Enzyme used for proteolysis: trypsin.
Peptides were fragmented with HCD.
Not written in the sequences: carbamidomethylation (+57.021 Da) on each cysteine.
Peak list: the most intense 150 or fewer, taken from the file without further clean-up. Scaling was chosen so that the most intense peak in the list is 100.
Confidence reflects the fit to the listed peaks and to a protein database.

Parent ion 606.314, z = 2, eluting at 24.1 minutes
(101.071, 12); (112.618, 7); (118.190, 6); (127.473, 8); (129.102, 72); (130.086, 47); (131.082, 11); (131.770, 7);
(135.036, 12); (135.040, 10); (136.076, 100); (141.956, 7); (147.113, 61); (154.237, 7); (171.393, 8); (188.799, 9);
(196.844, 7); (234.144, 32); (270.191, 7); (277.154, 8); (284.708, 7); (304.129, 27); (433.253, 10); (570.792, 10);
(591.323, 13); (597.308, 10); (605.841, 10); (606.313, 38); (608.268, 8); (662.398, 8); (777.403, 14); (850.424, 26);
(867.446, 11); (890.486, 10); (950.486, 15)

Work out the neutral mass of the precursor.
1210.613 Da, the result of (m/z minus 1.00728) times 2.

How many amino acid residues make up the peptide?
Length: 10 residues.

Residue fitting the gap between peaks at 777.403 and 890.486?
The residue mass of leucine or isoleucine (L/I) is 113.084, which matches the gap of 113.083.

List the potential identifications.
1. ASYIRVCQSK 0.99

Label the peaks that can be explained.
immonium Q = 101.071, y1-H2O = 129.102, y1-NH3 = 130.086, a2 = 131.082, immonium Y = 136.076, y1 = 147.113, y2 = 234.144, int IR = 270.191, int YI = 277.154, b3-H2O = 304.129, int YIR = 433.253, y9²⁺ = 570.792, b5 = 591.323, precursor-H2O²⁺ = 597.308, precursor²⁺ = 606.313, y6 = 777.403, b7 = 850.424, y7 = 890.486